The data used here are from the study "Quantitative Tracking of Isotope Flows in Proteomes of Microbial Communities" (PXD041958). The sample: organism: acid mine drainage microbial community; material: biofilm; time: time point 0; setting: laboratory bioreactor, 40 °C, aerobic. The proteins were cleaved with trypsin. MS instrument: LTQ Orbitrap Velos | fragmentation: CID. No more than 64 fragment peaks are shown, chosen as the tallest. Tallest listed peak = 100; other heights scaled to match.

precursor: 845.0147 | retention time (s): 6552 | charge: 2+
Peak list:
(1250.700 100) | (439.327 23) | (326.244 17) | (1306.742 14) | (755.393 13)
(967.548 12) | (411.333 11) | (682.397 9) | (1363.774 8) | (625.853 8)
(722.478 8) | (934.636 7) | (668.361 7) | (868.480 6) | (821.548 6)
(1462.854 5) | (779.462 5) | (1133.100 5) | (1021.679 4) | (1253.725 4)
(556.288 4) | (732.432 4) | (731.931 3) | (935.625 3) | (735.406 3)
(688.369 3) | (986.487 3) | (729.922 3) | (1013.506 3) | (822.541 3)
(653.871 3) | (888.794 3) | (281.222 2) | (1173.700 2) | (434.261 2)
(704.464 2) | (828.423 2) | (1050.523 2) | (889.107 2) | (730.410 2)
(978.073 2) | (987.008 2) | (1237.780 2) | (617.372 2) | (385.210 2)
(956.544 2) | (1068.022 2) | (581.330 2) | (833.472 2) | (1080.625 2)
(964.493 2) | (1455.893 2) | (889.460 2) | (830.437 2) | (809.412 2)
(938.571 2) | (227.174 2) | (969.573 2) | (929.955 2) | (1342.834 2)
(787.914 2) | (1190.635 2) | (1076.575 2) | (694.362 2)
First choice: LLVIPSVVLSSFSISK
Posterior probability: 99%
Modified residues: none
Monoisotopic mass: 1688.0124 Da
Mass error: +1.4 ppm
Matched intensity: 72%
Backbone bonds with an ion: 10 of 15
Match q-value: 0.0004
Observed mass: 1688.015 Da
Residues the ladder does not order: P5-V7, S13-I14, S15-K16
Interpreted peaks:
  1250.700 y(12)
  439.327 b(4)
  326.244 b(3)
  755.393 y(7)
  967.548 y(9)
  411.333 a(4)
  682.397 y(13)++
  1363.774 y(13)
  625.853 y(12)++
  722.478 b(7)
  934.636 b(9)
  668.361 y(6)
  868.480 y(8)
  821.548 b(8)
  1462.854 y(14)
  779.462 y(15)-H2O++
  1021.679 b(10)
  732.432 y(14)++ isotope
  731.931 y(14)++
  434.261 y(4)
  704.464 b(7)-H2O
  581.330 y(5)
  1455.893 b(14)
  227.174 b(2)